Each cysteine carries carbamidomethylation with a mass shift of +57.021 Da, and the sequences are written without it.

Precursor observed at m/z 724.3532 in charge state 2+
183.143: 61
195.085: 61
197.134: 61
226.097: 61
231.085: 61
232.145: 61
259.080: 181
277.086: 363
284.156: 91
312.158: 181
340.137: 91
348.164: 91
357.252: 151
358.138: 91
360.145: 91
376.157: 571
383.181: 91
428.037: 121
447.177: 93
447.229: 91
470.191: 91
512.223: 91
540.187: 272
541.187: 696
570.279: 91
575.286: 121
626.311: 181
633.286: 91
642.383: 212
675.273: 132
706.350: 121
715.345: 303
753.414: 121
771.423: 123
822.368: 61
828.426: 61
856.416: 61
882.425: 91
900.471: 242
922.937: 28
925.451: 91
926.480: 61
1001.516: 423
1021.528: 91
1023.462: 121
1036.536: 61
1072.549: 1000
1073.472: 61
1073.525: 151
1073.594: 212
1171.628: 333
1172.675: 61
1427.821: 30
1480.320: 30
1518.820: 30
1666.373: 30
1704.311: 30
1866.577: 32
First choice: M[+15.9949]EVATEEPSTPIK, 0.99
Chemical formula: C61H102N14O24S
Calculated monoisotopic mass: 1446.6912 Da
Intensity explained: 50%
Backbone bonds with an ion: 7 of 12
Residues whose order the peaks leave open: M1-E2, P8-T10, P11-K13
Peaks accounted for: b(2)-H2O = 259.080, b(2) = 277.086, b(3)-CH4SO = 312.158, a(3) = 348.164, y(3) = 357.252, b(3)-H2O = 358.138, b(3) = 376.157, y(6) = 642.383, p-H2O++ = 715.345, y(7)-H2O = 753.414, y(7) = 771.423, y(8) = 900.471, y(9) = 1001.516, y(10) = 1072.549, y(11) = 1171.628

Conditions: Recorded for this sample: organism: Physcomitrella patens. Digested with trypsin. Analysis was carried out on TripleTOF 5600.